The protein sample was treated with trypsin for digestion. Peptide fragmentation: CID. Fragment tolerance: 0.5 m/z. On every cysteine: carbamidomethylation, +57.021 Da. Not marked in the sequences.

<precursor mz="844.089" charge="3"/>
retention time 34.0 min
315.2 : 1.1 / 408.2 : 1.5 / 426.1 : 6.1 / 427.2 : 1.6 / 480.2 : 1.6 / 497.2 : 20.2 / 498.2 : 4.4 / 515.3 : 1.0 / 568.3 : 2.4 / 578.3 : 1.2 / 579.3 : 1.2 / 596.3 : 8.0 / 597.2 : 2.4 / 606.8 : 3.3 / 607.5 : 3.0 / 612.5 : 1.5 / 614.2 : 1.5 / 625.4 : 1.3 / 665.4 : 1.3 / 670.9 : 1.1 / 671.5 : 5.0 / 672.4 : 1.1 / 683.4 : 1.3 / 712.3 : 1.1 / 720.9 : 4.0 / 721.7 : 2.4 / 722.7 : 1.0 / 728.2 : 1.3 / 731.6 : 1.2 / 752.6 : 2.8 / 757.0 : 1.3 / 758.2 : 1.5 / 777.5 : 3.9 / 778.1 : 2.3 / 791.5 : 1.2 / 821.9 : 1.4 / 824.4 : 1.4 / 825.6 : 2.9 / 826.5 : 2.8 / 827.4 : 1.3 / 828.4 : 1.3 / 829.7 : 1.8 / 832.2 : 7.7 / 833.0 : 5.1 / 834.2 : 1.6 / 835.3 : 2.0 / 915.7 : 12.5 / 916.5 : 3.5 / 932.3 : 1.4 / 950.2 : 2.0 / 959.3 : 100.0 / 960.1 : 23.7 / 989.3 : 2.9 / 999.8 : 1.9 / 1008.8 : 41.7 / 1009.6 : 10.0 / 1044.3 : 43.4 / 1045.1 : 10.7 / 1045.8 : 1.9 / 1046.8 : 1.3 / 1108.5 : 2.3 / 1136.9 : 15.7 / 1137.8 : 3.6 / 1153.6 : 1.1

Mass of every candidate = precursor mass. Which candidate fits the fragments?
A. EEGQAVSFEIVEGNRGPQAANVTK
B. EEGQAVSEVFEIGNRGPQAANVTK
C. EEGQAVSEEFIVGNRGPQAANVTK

It's A: EEGQAVSFEIVEGNRGPQAANVTK. In terms of matched b and y ions, the counts are 16 for A, 14 for B and 13 for C.

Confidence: 99%
Peaks accounted for: 426.1 b4-H2O; 427.2 b4-H2O 13C; 497.2 b5-H2O; 596.3 b6-H2O; 606.8 y12²⁺; 671.5 y13²⁺; 720.9 y14²⁺; 777.5 y15²⁺; 915.7 y17²⁺; 959.3 y18²⁺; 1008.8 y19²⁺; 1044.3 y20²⁺; 1108.5 y21²⁺; 1136.9 y22²⁺